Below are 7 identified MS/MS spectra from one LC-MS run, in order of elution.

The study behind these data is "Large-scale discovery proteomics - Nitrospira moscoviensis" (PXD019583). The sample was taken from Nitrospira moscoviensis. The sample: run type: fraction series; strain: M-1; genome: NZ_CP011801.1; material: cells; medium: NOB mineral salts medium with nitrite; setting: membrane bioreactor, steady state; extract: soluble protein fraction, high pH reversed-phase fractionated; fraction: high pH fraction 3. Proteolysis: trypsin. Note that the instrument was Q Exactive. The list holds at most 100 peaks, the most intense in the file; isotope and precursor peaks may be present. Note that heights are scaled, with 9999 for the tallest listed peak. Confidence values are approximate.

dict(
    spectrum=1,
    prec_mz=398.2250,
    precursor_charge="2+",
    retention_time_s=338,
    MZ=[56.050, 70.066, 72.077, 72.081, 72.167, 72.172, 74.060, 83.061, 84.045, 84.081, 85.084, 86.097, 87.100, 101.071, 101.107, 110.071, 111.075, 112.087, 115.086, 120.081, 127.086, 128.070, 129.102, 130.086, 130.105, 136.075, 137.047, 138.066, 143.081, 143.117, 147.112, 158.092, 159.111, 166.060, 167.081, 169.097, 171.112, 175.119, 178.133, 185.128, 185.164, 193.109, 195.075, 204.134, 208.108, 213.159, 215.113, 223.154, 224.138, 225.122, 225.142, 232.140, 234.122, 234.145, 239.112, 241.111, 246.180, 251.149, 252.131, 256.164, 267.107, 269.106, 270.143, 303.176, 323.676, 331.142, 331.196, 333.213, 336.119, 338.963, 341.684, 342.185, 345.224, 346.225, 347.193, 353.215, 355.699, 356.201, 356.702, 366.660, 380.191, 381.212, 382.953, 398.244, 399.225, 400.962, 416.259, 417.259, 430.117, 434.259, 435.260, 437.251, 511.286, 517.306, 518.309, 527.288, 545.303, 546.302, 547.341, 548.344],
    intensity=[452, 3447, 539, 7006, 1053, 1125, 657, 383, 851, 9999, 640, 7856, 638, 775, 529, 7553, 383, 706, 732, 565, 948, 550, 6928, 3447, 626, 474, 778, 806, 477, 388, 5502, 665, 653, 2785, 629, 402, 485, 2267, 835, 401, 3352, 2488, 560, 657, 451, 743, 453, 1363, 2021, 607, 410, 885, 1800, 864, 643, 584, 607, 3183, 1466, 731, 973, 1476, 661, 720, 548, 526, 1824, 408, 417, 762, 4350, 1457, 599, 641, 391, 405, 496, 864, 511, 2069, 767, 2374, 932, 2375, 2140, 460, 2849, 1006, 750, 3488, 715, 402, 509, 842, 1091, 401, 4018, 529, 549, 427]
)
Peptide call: LHELAGR [99%]
Modified residues: none
Elemental formula: C34H58N12O10
Error: -5.6 ppm
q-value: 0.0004
From protein: Uncharacterized protein (NITMOv2_3930, A0A0K2GH79)
Taxon: Nitrospira moscoviensis
Peaks accounted for: {"175.119": "y1+", "232.140": "y2+", "303.176": "y3+", "416.259": "y4+", "545.303": "y5+", "341.684": "y6++", "251.149": "b2+", "380.191": "b3+", "158.092": "y1-NH3+", "215.113": "y2-NH3+", "527.288": "y5-H2O+", "223.154": "a2+", "84.045": "immonium E-H2O", "86.097": "immonium L/I", "110.071": "immonium H", "112.087": "immonium R-NH3", "87.100": "immonium L/I isotope", "111.075": "immonium H isotope", "342.185": "y6++ isotope", "417.259": "y4+ isotope", "546.302": "y5+ isotope"}

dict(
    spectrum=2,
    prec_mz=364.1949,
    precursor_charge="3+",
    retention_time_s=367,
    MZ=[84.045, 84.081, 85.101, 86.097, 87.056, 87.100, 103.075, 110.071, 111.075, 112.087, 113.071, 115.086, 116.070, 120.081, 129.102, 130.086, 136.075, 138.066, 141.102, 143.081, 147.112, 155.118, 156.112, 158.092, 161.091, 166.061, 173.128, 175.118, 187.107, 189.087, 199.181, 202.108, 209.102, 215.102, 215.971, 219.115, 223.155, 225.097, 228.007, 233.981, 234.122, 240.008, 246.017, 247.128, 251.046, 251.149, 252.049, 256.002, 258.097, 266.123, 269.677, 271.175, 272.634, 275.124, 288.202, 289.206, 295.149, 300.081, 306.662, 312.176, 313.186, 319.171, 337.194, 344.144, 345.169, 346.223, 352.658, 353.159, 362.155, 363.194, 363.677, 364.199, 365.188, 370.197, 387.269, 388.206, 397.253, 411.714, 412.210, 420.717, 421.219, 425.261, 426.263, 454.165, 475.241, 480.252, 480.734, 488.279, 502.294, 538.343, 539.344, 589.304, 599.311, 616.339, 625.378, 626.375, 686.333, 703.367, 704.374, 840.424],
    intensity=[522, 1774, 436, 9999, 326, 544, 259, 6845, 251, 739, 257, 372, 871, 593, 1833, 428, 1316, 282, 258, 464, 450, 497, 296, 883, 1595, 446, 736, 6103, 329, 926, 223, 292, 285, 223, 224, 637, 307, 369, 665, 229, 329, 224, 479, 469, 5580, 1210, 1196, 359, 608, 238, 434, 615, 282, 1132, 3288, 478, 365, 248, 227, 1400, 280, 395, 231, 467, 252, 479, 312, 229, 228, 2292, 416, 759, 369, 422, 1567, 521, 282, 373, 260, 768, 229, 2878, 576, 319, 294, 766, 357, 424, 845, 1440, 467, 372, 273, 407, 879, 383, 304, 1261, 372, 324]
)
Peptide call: LHHSNDVLR [99%]
Modified residues: none
Elemental formula: C46H75N17O14
Error: -4.6 ppm
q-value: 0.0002
From protein: histidine kinase (NITMOv2_2703, A0A0K2GE31)
Taxon: Nitrospira moscoviensis
Peaks accounted for: {"175.118": "y1+", "288.202": "y2+", "387.269": "y3+", "502.294": "y4+", "616.339": "y5+", "703.367": "y6+", "840.424": "y7+", "420.717": "y7++", "251.149": "b2+", "388.206": "b3+", "475.241": "b4+", "295.149": "b5++", "352.658": "b6++", "158.092": "y1-NH3+", "271.175": "y2-NH3+", "599.311": "y5-NH3+", "686.333": "y6-NH3+", "411.714": "y7-H2O++", "412.210": "y7-NH3++", "480.734": "y8-NH3++", "370.197": "b3-H2O+", "344.144": "b6-NH3++", "223.155": "a2+", "187.107": "int DV-CO", "215.102": "int DV", "225.097": "int HS", "247.128": "int HH-CO", "275.124": "int HH", "362.155": "int HHS", "454.165": "int HSND", "86.097": "immonium L/I", "87.056": "immonium N", "110.071": "immonium H", "112.087": "immonium R-NH3", "87.100": "immonium L/I isotope", "111.075": "immonium H isotope", "289.206": "y2+ isotope", "353.159": "b6++ isotope", "421.219": "y7++ isotope", "704.374": "y6+ isotope"}

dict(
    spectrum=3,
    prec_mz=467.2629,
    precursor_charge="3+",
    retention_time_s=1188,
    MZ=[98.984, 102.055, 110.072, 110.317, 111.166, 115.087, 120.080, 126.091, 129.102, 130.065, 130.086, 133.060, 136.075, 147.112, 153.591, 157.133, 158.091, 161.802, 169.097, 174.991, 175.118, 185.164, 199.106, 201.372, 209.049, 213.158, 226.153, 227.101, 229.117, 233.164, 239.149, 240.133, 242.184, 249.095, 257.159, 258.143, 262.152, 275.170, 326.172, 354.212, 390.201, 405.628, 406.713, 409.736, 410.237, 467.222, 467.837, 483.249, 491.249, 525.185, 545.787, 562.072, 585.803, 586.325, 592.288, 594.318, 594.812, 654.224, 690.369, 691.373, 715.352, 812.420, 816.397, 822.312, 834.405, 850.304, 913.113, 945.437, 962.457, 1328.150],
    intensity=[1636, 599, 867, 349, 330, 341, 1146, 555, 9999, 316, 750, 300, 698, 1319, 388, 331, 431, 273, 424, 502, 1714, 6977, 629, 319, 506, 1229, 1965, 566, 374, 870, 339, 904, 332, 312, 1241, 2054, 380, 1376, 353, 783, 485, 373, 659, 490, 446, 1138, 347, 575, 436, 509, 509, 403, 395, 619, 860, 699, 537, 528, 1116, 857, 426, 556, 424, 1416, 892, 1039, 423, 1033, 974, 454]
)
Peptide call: IVPKQELTTDQK [99%]
Modified residues: none
Elemental formula: C61H106N16O21
Error: -3.5 ppm
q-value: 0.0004
From protein: DNA topoisomerase 1 (topA, A0A0K2G8P4)
Taxon: Nitrospira moscoviensis
Peaks accounted for: {"147.112": "y1+", "275.170": "y2+", "390.201": "y3+", "491.249": "y4+", "592.288": "y5+", "834.405": "y7+", "962.457": "y8+", "545.787": "y9++", "594.318": "y10++", "213.158": "b2+", "129.102": "y1-H2O+", "130.086": "y1-NH3+", "257.159": "y2-H2O+", "258.143": "y2-NH3+", "816.397": "y7-H2O+", "945.437": "y8-NH3+", "585.803": "y10-NH3++", "185.164": "a2+", "354.212": "int PKQ", "102.055": "immonium E"}

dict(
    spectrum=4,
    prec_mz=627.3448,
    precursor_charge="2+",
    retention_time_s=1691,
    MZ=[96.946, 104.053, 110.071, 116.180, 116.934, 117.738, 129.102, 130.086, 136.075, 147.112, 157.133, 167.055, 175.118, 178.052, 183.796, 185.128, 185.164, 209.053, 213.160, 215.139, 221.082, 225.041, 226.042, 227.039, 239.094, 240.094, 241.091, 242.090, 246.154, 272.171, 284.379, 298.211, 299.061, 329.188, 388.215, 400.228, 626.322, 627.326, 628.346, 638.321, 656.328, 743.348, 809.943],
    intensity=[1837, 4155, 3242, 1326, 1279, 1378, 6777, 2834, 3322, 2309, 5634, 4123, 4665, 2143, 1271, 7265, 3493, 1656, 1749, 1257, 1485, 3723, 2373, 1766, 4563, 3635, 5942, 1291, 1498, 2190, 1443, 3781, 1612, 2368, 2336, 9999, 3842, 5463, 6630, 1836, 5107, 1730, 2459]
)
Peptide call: AIIVNSPGNPSGK [90%]
Modified residues: none
Elemental formula: C54H92N16O18
Error: -2.0 ppm
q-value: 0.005
From protein: Aminotransferase (NITMOv2_4823, A0A0K2GJS5)
Taxon: Nitrospira moscoviensis
Peaks accounted for: {"147.112": "y1+", "388.215": "y4+", "656.328": "y7+", "185.128": "b2+", "298.211": "b3+", "129.102": "y1-H2O+", "130.086": "y1-NH3+", "638.321": "y7-H2O+", "157.133": "a2+"}

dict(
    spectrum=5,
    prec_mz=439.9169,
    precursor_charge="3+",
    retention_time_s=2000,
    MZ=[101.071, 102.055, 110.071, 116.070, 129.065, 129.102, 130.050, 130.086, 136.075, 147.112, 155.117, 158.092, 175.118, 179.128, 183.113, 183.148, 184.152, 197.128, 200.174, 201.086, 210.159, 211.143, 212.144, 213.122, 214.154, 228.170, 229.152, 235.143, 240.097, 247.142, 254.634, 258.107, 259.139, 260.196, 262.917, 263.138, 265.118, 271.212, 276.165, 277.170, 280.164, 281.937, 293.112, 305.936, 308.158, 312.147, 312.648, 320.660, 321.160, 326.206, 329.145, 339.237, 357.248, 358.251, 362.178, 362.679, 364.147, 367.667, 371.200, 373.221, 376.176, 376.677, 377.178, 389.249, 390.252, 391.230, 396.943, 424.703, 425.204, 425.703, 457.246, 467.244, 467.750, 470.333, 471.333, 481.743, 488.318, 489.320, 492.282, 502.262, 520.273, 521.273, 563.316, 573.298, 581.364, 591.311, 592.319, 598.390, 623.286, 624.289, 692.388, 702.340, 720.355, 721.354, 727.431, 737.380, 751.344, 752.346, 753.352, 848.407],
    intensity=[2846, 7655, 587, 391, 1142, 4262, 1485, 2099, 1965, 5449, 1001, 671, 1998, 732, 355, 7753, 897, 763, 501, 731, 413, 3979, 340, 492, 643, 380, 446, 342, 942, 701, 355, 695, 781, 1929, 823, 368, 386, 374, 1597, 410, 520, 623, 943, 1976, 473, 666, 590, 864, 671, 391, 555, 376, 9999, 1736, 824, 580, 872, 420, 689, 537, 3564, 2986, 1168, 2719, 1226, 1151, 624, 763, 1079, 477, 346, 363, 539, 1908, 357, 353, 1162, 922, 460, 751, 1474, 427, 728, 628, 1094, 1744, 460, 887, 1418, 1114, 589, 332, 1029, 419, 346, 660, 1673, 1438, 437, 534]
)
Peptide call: KVYEAEQIPIK [99%]
Modified residues: none
Elemental formula: C61H100N14O18
Error: -3.9 ppm
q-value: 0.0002
From protein: fructose-bisphosphate aldolase (fbaB, A0A0K2GFX6)
Taxon: Nitrospira moscoviensis
Peaks accounted for: {"147.112": "y1+", "260.196": "y2+", "357.248": "y3+", "179.128": "y3++", "470.333": "y4+", "598.390": "y5+", "727.431": "y6+", "228.170": "b2+", "391.230": "b3+", "520.273": "b4+", "591.311": "b5+", "720.355": "b6+", "848.407": "b7+", "129.102": "y1-H2O+", "130.086": "y1-NH3+", "339.237": "y3-H2O+", "581.364": "y5-NH3+", "210.159": "b2-H2O+", "211.143": "b2-NH3+", "373.221": "b3-H2O+", "502.262": "b4-H2O+", "573.298": "b5-H2O+", "702.340": "b6-H2O+", "200.174": "a2+", "492.282": "a4+", "563.316": "a5+", "329.145": "int AEQ", "364.147": "int YEA", "101.071": "immonium Q", "102.055": "immonium E", "136.075": "immonium Y", "358.251": "y3+ isotope", "471.333": "y4+ isotope", "521.273": "b4+ isotope", "592.319": "b5+ isotope", "721.354": "b6+ isotope"}
Further peaks fit a co-eluting peptide: RVDHDQPLSSEVLTR, charge 4, m/z 438.73; its peaks: y1+ 175.118, y2+ 276.165, b3+ 371.200, y3+ 389.249, y4+ 488.318, b5+ 623.286, b6+ 751.344

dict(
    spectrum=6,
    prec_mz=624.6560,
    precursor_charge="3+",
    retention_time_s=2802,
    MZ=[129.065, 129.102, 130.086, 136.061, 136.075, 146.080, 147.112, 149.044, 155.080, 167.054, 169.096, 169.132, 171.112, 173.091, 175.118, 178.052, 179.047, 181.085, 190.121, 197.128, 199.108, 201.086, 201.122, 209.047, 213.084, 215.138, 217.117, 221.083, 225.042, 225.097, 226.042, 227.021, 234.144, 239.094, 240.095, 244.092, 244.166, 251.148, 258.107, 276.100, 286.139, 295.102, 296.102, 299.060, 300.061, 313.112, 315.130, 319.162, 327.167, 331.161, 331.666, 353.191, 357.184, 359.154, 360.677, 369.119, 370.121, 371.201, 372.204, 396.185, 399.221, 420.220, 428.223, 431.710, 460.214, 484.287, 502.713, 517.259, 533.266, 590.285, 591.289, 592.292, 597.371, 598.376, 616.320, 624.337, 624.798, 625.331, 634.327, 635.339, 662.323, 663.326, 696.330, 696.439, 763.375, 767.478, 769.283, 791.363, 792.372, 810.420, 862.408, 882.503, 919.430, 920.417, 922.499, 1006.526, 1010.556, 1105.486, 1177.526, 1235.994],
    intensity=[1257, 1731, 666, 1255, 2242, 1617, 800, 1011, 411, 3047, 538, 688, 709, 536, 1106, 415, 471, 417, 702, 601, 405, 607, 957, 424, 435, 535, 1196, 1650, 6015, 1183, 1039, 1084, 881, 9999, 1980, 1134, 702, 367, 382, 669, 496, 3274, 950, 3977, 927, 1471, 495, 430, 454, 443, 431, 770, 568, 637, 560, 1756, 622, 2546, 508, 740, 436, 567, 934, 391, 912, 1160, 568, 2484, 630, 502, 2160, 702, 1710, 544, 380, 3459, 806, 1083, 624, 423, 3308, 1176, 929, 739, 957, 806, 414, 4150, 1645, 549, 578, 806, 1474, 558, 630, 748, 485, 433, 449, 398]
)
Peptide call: RAEAYAEAGADAVLIHSK [99%]
Modified residues: none
Elemental formula: C81H130N24O27
Error: -4.0 ppm
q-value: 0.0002
From protein: Phosphoenolpyruvate mutase (pepM, A0A0K2G853)
Taxon: Nitrospira moscoviensis
Peaks accounted for: {"147.112": "y1+", "234.144": "y2+", "371.201": "y3+", "484.287": "y4+", "597.371": "y5+", "696.439": "y6+", "767.478": "y7+", "882.503": "y8+", "1010.556": "y10+", "357.184": "b3+", "428.223": "b4+", "591.289": "b5+", "662.323": "b6+", "791.363": "b7+", "396.185": "b7++", "862.408": "b8+", "431.710": "b8++", "919.430": "b9+", "460.214": "b9++", "1105.486": "b11+", "129.102": "y1-H2O+", "130.086": "y1-NH3+", "217.117": "y2-NH3+", "353.191": "y3-H2O+", "634.327": "a6+", "763.375": "a7+", "240.095": "int EAG-H2O", "244.092": "int GAD", "258.107": "int EAG", "286.139": "int DAV", "315.130": "int AGAD", "399.221": "int DAVL", "136.075": "immonium Y", "372.204": "y3+ isotope", "592.292": "b5+ isotope", "598.376": "y5+ isotope", "663.326": "b6+ isotope", "792.372": "b7+ isotope"}

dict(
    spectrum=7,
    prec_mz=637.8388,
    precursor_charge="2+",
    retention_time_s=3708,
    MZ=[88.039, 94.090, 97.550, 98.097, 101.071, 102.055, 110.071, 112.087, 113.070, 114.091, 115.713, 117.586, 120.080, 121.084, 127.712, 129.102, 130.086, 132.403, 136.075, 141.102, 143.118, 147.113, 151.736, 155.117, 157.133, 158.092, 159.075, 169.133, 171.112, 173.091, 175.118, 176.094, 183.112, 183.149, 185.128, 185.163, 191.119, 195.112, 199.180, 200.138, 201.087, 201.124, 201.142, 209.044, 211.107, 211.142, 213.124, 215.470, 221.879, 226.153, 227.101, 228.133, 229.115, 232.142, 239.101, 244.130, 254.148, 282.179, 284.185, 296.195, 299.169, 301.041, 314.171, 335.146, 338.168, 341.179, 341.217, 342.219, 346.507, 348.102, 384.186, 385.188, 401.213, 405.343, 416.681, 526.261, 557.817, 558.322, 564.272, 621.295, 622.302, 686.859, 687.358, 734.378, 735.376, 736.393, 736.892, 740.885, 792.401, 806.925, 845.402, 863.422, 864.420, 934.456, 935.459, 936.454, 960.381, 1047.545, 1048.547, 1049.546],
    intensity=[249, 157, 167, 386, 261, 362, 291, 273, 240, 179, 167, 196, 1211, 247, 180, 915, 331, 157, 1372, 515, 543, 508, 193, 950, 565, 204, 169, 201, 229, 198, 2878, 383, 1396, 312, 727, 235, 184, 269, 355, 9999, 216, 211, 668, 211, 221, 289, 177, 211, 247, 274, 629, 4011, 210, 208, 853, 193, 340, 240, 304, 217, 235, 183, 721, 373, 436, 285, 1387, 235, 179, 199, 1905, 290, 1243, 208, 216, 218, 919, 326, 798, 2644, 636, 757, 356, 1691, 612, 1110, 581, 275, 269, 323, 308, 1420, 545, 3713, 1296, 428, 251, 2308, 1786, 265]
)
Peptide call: NIIAEIGYPER [99%]
Modified residues: none
Elemental formula: C57H91N15O18
Error: -2.8 ppm
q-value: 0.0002
From protein: Pseudouridine synthase (NITMOv2_4296, A0A0K2GI77)
Taxon: Nitrospira moscoviensis
Peaks accounted for: {"175.118": "y1+", "401.213": "y3+", "564.272": "y4+", "621.295": "y5+", "734.378": "y6+", "863.422": "y7+", "934.456": "y8+", "1047.545": "y9+", "228.133": "b2+", "341.217": "b3+", "158.092": "y1-NH3+", "384.186": "y3-NH3+", "211.107": "b2-NH3+", "200.138": "a2+", "143.118": "int IG-CO", "157.133": "int IA-CO", "171.112": "int IG", "173.091": "int AE-CO", "185.128": "int IA", "201.087": "int AE", "227.101": "int PE", "314.171": "int IAE", "102.055": "immonium E", "112.087": "immonium R-NH3", "136.075": "immonium Y", "201.142": "a2+ isotope", "342.219": "b3+ isotope", "385.188": "y3-NH3+ isotope", "622.302": "y5+ isotope", "735.376": "y6+ isotope", "864.420": "y7+ isotope", "935.459": "y8+ isotope", "936.454": "y8+ 2nd isotope", "1048.547": "y9+ isotope", "1049.546": "y9+ 2nd isotope"}